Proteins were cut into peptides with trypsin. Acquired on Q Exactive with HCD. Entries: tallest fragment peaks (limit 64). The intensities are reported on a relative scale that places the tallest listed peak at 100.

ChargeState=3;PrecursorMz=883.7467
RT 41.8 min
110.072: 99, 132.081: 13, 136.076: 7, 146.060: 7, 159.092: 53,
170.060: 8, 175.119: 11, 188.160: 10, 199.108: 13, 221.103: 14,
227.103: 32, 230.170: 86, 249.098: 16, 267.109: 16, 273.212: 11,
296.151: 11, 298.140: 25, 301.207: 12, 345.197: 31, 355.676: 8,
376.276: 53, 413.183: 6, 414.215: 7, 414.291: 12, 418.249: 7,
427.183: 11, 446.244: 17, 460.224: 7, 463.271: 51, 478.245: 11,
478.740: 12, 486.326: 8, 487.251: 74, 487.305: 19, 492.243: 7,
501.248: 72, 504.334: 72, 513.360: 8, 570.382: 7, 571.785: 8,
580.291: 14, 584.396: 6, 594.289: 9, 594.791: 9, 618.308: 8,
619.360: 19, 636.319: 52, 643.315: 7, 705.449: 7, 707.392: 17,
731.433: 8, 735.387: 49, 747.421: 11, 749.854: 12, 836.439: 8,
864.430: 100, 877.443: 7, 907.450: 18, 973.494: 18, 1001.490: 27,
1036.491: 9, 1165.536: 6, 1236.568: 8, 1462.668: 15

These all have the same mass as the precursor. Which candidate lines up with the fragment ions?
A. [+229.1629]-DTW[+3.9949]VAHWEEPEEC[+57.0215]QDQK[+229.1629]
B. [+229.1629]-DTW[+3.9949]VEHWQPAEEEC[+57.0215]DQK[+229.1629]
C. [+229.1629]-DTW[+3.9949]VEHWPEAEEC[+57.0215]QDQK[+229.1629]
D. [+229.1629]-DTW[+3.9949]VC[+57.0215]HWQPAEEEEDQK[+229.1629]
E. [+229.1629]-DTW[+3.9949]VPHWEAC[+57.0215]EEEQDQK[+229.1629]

The answer is [+229.1629]-DTW[+3.9949]VEHWPEAEEC[+57.0215]QDQK[+229.1629], option C. Matched b and y ions: 11 for A, 12 for B, 17 for C, 8 for D and 8 for E.

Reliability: 90%
Peak labels: y1 (376.276), y2 (504.334), y3 (619.360), y4 (747.421), y5 (907.450), y6 (1036.491), y7 (1165.536), y8 (1236.568), y10 (1462.668), b1 (345.197), b2 (446.244), b3 (636.319), b4 (735.387), b5 (864.430), b6 (1001.490), b6²⁺ (501.248), b7²⁺ (594.289), y2-H2O (486.326), y2-NH3 (487.305), b3-H2O (618.308), b6-H2O²⁺ (492.243), a2 (418.249), a4 (707.392), a5 (836.439), a6 (973.494), int(PE-CO) (199.108), int(PE) (227.103), int(EH-H2O) (249.098), int(EH) (267.109), int(PEA) (298.140), int(WPE) (413.183), int(PEAE) (427.183), imm(H) (110.072), imm(W) (159.092), intact tag (230.170), b7²⁺ M+1 (594.791)